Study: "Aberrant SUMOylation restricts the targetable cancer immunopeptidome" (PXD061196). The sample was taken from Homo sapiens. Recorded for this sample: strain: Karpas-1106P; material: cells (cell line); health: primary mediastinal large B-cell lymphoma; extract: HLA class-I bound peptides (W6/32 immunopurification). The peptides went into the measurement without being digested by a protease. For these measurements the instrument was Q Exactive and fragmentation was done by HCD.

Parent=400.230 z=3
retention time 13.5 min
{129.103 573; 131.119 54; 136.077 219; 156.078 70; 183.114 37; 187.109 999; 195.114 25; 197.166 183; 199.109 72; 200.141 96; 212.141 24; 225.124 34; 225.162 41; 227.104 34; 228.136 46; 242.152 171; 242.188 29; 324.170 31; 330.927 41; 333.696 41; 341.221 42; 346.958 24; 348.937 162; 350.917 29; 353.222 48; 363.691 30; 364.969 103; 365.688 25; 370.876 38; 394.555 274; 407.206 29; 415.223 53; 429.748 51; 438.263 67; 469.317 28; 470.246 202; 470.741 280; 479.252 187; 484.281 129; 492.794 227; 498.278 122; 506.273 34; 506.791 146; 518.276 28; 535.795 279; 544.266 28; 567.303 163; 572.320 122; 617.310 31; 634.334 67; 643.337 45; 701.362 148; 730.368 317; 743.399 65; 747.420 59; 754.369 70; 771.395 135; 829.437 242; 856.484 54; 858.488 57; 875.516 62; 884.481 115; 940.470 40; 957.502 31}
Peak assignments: imm Y at 136.077, y2 at 187.109, internal QV-CO at 200.141, b2-NH3 at 225.162, internal QV at 228.136, internal IQ at 242.152, b2 at 242.188, y3 at 324.170, internal IQV at 341.221, b3-NH3 at 353.222, y6++ at 365.688, precursor-NH3+++ at 394.555, internal YSR at 407.206, y7++ at 415.223, b7-NH3++ at 429.748, b7++ at 438.263, b4 at 469.317, y8-H2O++ at 470.246, y8-NH3++ at 470.741, y8++ at 479.252, b8-NH3++ at 498.278, internal VYSR at 506.273, b8++ at 506.791, y9++ at 535.795, internal YSRH at 544.266, y5 at 567.303, y6 at 730.368, y7 at 829.437, b7-NH3 at 858.488, b7 at 875.516, y8-NH3 at 940.470, y8 at 957.502
Best candidate: KIQVYSRHPA (0.99)
Molecular formula: C54H87N17O14
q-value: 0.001